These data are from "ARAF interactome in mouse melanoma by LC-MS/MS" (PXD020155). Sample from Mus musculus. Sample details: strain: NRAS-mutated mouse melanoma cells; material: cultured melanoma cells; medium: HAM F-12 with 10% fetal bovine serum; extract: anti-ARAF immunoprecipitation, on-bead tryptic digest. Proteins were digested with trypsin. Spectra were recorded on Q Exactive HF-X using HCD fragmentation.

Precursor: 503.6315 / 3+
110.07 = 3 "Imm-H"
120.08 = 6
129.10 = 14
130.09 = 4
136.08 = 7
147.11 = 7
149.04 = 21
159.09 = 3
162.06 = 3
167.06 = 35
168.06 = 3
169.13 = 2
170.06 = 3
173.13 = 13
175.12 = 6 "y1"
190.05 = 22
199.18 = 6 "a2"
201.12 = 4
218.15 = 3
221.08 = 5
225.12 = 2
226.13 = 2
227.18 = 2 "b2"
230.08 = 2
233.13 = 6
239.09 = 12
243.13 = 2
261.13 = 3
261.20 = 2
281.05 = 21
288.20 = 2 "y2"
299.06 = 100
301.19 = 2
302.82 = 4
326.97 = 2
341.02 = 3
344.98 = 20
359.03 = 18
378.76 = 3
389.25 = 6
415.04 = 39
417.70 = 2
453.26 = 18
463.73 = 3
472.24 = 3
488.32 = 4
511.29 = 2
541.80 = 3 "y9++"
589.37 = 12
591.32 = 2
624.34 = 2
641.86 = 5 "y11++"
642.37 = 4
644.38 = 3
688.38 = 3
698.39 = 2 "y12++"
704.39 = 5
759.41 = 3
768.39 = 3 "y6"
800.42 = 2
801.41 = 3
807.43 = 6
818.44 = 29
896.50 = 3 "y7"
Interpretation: IITVSVKEDVHLR
Reliability: probable
Formula: C67H117N19O20; Monoisotopic mass: 1507.8722 Da; Backbone bonds with an ion: 7 of 12; From protein: Eukaryotic translation initiation factor 4 gamma 3 (Eif4g3, Q80XI3); Position in protein: 710-722; Species: Mus musculus